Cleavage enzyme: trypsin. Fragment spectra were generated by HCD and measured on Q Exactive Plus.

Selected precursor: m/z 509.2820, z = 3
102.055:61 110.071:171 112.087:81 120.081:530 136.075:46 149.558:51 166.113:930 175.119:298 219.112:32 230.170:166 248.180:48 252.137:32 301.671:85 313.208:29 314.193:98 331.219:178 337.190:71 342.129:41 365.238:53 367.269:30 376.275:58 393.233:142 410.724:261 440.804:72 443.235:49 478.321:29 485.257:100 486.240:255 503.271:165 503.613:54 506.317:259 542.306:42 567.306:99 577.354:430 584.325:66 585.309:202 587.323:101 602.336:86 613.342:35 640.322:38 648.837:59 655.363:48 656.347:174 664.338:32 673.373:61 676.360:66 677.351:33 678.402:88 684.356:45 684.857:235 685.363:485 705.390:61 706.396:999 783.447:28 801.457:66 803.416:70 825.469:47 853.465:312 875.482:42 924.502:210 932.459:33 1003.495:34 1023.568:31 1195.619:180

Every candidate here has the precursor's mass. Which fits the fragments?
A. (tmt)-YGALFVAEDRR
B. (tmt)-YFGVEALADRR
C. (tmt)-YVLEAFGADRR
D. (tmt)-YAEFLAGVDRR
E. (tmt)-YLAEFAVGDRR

Candidate E: (tmt)-YLAEFAVGDRR. The matched b and y ions number 8 for A, 7 for B, 7 for C, 13 for D and 20 for E.

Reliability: 99%
Peak annotations:
102.055 → imm. E
112.087 → imm. R-NH3
120.081 → imm. F
136.075 → imm. Y
166.113 → y2^2
175.119 → y1
219.112 → int FA
230.170 → tag ion
252.137 → y4^2
301.671 → y5^2
313.208 → y2-H2O
314.193 → y2-NH3
331.219 → y2
337.190 → y6^2
365.238 → a1
393.233 → b1
410.724 → y7^2
478.321 → a2
485.257 → y4-H2O
486.240 → y4-NH3
503.271 → y4
506.317 → b2
567.306 → y10^2
577.354 → b3
584.325 → y5-H2O
585.309 → y5-NH3
602.336 → y5
655.363 → y6-H2O
656.347 → y6-NH3
673.373 → y6
676.360 → b10^2
678.402 → a4
706.396 → b4
803.416 → y7-NH3
825.469 → a5
853.465 → b5
924.502 → b6
932.459 → y8-NH3
1003.495 → y9-NH3
1023.568 → b7
1195.619 → b9